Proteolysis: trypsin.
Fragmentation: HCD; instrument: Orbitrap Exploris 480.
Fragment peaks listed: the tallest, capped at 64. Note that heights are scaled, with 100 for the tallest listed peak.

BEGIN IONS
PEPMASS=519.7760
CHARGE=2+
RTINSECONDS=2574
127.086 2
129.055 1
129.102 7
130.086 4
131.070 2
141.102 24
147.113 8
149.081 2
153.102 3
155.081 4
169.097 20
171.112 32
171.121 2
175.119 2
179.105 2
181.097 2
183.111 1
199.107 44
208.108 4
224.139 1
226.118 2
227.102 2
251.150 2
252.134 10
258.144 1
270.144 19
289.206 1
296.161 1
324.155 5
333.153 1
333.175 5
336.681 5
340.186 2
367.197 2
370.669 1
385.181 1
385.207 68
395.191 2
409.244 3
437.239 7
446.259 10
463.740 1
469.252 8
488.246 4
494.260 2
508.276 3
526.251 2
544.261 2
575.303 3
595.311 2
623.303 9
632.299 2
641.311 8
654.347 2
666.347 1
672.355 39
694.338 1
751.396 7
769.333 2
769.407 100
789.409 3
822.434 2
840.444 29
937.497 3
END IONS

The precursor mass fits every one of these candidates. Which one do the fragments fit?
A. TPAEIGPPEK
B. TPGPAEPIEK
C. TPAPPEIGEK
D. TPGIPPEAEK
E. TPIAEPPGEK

C = TPAPPEIGEK. b and y ions matched to peaks: 9 for A, 5 for B, 14 for C, 5 for D and 6 for E.

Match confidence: very high, 99%
Annotation:
| m/z | ion |
|---|---|
| 147.113 | y1+ |
| 333.175 | y3+ |
| 446.259 | y4+ |
| 575.303 | y5+ |
| 672.355 | y6+ |
| 336.681 | y6++ |
| 769.407 | y7+ |
| 385.207 | y7++ |
| 840.444 | y8+ |
| 937.497 | y9+ |
| 469.252 | y9++ |
| 199.107 | b2+ |
| 270.144 | b3+ |
| 367.197 | b4+ |
| 129.102 | y1-H2O+ |
| 130.086 | y1-NH3+ |
| 258.144 | y2-H2O+ |
| 654.347 | y6-H2O+ |
| 751.396 | y7-H2O+ |
| 822.434 | y8-H2O+ |
| 181.097 | b2-H2O+ |
| 252.134 | b3-H2O+ |
| 171.112 | a2+ |
| 141.102 | internal PA-CO |
| 169.097 | internal PA |
| 227.102 | internal PE |
| 324.155 | internal PPE |
| 340.186 | internal PEI |
| 395.191 | internal APPE |
| 437.239 | internal PPEI |
| 494.260 | internal PPEIG |
| 526.251 | internal PEIGE |
| 623.303 | internal PPEIGE |